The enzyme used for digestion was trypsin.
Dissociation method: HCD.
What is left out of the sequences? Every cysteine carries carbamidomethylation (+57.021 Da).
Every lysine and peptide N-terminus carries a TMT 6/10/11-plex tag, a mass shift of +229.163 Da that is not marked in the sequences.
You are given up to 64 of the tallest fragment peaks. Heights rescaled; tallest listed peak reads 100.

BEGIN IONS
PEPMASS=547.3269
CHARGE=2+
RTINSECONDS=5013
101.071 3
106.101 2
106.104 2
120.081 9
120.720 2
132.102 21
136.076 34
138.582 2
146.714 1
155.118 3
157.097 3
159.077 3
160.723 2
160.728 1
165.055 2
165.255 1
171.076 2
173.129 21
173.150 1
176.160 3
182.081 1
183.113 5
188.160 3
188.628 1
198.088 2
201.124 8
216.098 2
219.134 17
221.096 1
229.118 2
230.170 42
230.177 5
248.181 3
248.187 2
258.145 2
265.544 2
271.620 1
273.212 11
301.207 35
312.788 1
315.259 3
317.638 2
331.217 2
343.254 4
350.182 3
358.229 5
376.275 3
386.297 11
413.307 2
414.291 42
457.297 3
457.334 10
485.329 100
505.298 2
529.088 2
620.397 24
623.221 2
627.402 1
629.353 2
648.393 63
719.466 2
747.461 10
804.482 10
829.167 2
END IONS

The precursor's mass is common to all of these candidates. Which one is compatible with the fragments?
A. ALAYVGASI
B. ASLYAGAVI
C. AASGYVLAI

Choice A (ALAYVGASI). Looking at matched b and y ions, we get 8 for A, 2 for B and 2 for C.

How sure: firm, 99%
Fragment assignments: {"y1+": 132.102, "y2+": 219.134, "b1+": 301.207, "b2+": 414.291, "b3+": 485.329, "b4+": 648.393, "b5+": 747.461, "b6+": 804.482, "y2-H2O+": 201.124, "a1+": 273.212, "a2+": 386.297, "a3+": 457.334, "a4+": 620.397, "a5+": 719.466, "internal VG": 157.097, "internal AS": 159.077, "internal GAS-H2O": 198.088, "internal GAS": 216.098, "imm(Y)": 136.076, "tag ion": 230.170}